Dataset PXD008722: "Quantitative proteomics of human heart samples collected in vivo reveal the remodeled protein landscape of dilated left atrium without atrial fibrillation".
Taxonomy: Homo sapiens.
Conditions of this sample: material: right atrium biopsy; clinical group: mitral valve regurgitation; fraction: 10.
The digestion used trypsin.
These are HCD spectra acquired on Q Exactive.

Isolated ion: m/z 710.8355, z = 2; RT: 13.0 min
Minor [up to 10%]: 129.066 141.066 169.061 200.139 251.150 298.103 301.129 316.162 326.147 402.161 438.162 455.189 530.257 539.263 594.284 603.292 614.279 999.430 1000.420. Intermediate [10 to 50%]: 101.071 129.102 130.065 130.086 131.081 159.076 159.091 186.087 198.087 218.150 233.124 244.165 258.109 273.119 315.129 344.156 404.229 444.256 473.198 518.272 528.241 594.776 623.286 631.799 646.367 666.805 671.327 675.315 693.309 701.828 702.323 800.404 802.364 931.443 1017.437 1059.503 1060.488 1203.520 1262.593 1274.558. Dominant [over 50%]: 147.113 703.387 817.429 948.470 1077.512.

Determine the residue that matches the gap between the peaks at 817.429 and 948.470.
That is a gap of 131.041, so it matches methionine (M) (residue mass 131.040).

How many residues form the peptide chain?
The peptide has 13 residues.

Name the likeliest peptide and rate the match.
ASGQEMNGKNWAK
Probability correct: 0.99
Alternative assignments: none close

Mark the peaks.
147.113 -> y1, 218.150 -> y2, 404.229 -> y3, 518.272 -> y4, 646.367 -> y5, 703.387 -> y6, 817.429 -> y7, 948.470 -> y8, 1077.512 -> y9, 539.263 -> y9++, 603.292 -> y10++, 1262.593 -> y11, 631.799 -> y11++, 675.315 -> y12++, 159.076 -> b2, 344.156 -> b4, 473.198 -> b5, 1017.437 -> b10, 1203.520 -> b11, 1274.558 -> b12, 129.102 -> y1-H2O, 130.086 -> y1-NH3, 200.139 -> y2-H2O, 800.404 -> y7-NH3, 931.443 -> y8-NH3, 1059.503 -> y9-H2O, 1060.488 -> y9-NH3, 530.257 -> y9-H2O++, 594.284 -> y10-H2O++, 594.776 -> y10-NH3++, 623.286 -> y11-NH3++, 666.805 -> y12-NH3++, 141.066 -> b2-H2O, 198.087 -> b3-H2O, 326.147 -> b4-H2O, 455.189 -> b5-H2O, 999.430 -> b10-H2O, 1000.420 -> b10-NH3, 131.081 -> a2, 316.162 -> a4, 701.828 -> p-H2O++, 702.323 -> p-NH3++, 186.087 -> int(GQ), 258.109 -> int(QE), 273.119 -> int(SGQ), 301.129 -> int(NW), 315.129 -> int(GQE), 402.161 -> int(SGQE), 101.071 -> Q immonium, 159.091 -> W immonium

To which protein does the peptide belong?
Tubulin polymerization-promoting protein family member 3 (TPPP3, Q9BW30), residues 25 to 37.

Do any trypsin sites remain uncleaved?
Missed after K9; count 1.